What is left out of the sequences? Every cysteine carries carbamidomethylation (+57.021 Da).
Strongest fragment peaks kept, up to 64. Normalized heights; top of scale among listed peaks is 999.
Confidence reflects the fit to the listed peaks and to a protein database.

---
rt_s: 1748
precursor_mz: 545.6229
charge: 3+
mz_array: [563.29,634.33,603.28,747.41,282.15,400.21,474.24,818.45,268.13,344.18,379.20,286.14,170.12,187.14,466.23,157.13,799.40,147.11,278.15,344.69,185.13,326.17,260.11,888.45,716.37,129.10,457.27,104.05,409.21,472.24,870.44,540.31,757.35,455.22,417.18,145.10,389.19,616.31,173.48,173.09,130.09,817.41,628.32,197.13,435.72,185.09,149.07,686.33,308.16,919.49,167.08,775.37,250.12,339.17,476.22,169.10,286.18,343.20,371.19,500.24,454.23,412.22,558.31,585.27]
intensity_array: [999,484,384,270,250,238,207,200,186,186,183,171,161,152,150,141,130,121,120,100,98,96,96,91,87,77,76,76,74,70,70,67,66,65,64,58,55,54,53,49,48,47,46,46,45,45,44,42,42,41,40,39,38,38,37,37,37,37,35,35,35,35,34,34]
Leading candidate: MQK(+86.04)EITALAPSTMK
Posterior probability: 90%
Calculated monoisotopic mass: 1633.8419 Da
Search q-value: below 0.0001
Matched peaks:
- 563.29: y5
- 634.33: y6
- 603.28: b4
- 747.41: y7
- 282.15: y5^2+
- 400.21: b6-H2O^2+
- 474.24: b3
- 818.45: y8
- 268.13: int PST-H2O
- 344.18: int K(+86.04)E
- 379.20: y3
- 286.14: int PST
- 466.23: y4
- 157.13: int AL-CO
- 799.40: b6-H2O
- 147.11: y1
- 278.15: y2
- 185.13: int AL
- 326.17: int K(+86.04)E-H2O
- 260.11: b2
- 888.45: b7
- 716.37: b5
- 129.10: y1-H2O
- 104.05: Imm-M
- 409.21: b6^2+
- 472.24: int QK(+86.04)E
- 870.44: b7-H2O
- 417.18: int PSTM
- 145.10: int TA-CO
- 616.31: y6-H2O
- 173.09: int TA
- 130.09: y1-NH3
- 817.41: b6
- 435.72: b7-H2O^2+
- 185.09: int PS
- 919.49: y9
- 167.08: int PS-H2O
- 169.10: int AP
- 286.18: int ITA
- 343.20: int QK(+86.04)
- 454.23: int QK(+86.04)E-H2O
- 585.27: b4-H2O

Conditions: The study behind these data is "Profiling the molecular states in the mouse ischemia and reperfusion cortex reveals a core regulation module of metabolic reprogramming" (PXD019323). organism=Mus musculus. Peptides were generated by digestion with trypsin. Which instrument and fragmentation? Q Exactive Plus and HCD.